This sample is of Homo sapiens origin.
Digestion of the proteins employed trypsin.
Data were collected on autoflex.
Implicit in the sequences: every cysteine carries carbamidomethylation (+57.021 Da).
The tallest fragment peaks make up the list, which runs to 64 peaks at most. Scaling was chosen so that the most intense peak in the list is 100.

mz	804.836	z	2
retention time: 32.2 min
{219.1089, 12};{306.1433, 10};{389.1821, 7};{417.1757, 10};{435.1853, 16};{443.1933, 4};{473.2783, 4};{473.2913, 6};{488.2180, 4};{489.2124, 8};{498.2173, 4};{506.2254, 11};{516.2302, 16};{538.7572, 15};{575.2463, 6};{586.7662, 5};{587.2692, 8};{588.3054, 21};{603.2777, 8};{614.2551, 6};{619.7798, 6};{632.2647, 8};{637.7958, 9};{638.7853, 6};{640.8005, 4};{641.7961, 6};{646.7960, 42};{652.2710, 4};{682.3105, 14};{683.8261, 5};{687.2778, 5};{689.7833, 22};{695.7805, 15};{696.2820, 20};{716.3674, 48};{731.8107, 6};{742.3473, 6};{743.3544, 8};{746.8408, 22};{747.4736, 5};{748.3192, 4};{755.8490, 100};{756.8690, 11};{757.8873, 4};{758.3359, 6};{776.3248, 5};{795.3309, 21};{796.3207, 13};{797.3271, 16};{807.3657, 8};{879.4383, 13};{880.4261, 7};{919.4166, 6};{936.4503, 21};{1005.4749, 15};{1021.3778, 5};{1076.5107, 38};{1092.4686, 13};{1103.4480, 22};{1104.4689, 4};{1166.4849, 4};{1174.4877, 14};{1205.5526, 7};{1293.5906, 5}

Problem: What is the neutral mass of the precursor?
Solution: The value is 1607.657 Da, the product of (m/z − 1.00728) and 2.

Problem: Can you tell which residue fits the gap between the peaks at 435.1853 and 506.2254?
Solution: A residue mass of 71.0371, that of alanine (A), matches the observed gap of 71.0401.

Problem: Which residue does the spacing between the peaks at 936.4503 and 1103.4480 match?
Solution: Observed 166.9977, residue mass 166.9984, matched to serine (S) with phosphorylation.

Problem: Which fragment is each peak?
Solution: 473.28: y4 | 588.31: y5 +D | 716.37: y6 +Q | 879.44: y7 +Y | 936.45: y8 +G | 1103.45: y9 +S[Phospho] | 1174.49: y10 +A | 652.27: y11(2+) +E | 695.78: y12(2+) +S | 219.11: b2 +FA | 306.14: b3 +S | 435.19: b4 +E | 506.23: b5 +A | 1021.38: b9 | 919.42: y8-NH3 | 1005.47: y9-H3PO4 | 1076.51: y10-H3PO4 | 538.76: y10-H3PO4(2+) | 1205.55: y11-H3PO4 | 603.28: y11-H3PO4(2+) | 646.80: y12-H3PO4(2+) | 687.28: y12-NH3(2+) | 682.31: y13-H3PO4(2+) | 417.18: b4-H2O | 488.22: b5-H2O | 575.25: b6-H3PO4 | 632.26: b7-H3PO4 | 795.33: b8-H3PO4 | 755.85: prec-H3PO4(2+) | 796.32: prec-NH3(2+) | 696.28: y12(2+) M+1

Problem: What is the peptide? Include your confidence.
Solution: FASEAS[Phospho]GYQDNIAR (confidence 0.99)